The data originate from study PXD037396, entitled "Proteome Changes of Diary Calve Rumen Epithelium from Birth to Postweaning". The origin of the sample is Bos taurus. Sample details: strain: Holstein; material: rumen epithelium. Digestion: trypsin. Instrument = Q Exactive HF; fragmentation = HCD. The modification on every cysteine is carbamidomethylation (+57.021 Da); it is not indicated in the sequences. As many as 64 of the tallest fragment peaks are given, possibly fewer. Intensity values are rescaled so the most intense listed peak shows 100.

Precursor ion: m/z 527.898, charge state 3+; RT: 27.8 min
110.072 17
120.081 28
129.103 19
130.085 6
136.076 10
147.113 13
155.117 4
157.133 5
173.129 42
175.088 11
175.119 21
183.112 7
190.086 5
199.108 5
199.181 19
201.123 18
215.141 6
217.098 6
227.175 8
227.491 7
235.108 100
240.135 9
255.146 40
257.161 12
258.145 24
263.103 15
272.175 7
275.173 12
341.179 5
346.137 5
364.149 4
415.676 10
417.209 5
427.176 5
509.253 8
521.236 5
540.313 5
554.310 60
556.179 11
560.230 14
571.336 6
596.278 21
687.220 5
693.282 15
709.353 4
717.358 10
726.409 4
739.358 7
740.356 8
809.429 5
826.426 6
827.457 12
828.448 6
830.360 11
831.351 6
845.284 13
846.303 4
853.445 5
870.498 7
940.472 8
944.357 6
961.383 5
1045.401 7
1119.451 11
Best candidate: DFTVSAMHGDMDQK
Certainty: 0.99
Competing matches: nothing close
Mods: none
Chemical formula: C65H100N18O24S2
Intensity explained: 42%
Bonds covered: 9 of 13
Organism: Bos taurus
Residues the ladder does not order: D1-F2, S5-A6, G9-D10, M11-D12
Interpreted peaks:
110.072 immonium H
120.081 immonium F
129.103 y1-H2O
130.085 y1-NH3
147.113 y1
235.108 a2
257.161 y2-H2O
258.145 y2-NH3
263.103 b2
275.173 y2
346.137 b3-H2O
364.149 b3
415.676 y7^2
427.176 internal SAMH
521.236 y4
560.230 y10^2
693.282 y6
830.360 y7
944.357 y8-NH3
961.383 y8
1119.451 y10